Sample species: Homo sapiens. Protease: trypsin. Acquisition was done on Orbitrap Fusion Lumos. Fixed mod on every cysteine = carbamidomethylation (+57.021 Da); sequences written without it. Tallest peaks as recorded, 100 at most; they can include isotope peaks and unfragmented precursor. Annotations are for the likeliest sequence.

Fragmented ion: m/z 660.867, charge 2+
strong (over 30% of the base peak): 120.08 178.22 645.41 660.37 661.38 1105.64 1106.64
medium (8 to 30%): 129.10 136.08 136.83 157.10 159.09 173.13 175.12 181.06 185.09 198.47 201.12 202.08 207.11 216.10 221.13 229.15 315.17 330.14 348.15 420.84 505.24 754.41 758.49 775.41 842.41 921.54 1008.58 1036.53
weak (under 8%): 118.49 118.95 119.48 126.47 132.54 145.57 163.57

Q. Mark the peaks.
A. 175.12 = y1 | 645.41 = y5 | 758.49 = y6 | 1008.58 = y8 | 1105.64 = y9 | 216.10 = b2 | 157.10 = PS-CO internal | 185.09 = PS internal | 330.14 = PSY-H2O internal | 348.15 = PSY internal | 120.08 = imm. F | 136.08 = imm. Y | 1106.64 = y9 13C

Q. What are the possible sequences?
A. SQPSYIPFLLR (firm)

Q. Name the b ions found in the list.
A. b2.

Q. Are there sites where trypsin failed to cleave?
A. None present.